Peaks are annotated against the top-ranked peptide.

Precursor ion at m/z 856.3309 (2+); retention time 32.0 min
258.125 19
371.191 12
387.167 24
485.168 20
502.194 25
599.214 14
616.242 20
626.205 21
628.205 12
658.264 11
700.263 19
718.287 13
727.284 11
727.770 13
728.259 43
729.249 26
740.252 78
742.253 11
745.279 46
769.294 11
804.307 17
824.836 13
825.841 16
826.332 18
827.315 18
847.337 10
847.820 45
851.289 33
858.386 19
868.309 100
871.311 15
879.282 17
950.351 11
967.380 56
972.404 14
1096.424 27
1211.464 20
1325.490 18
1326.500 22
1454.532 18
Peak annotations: 626.205: y5; 740.252: y6; 868.309: y7; 967.380: y8; 1096.424: y9; 1325.490: y11; 1454.532: y12; 258.125: b2; 387.167: b3; 502.194: b4; 616.242: b5; 745.279: b6; 972.404: b8; 851.289: y7-NH3; 950.351: y8-NH3; 599.214: b5-NH3; 728.259: b6-NH3; 826.332: b7-H2O; 827.315: b7-NH3; 847.820: parent-NH3++; 1326.500: y11 M+1
Suggested sequence: WAEDNEVQNC[Propionamide]MAC[Propionamide]G (firm)
Modifications: propionamide on C10 and propionamide on C13 | Formula: C68H102N20O26S3 | Explained intensity: 70% | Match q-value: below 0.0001 | Protein's organism: Homo sapiens | Observed mass: 1710.647 Da

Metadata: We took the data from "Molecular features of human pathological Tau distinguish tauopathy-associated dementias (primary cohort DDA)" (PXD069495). The sample is from Homo sapiens. Recorded for this sample: material: cerebral cortex; clinical group: chronic traumatic encephalopathy; extract: sarkosyl-insoluble fraction. Peptides were generated by digestion with trypsin. Data were collected on timsTOF Pro.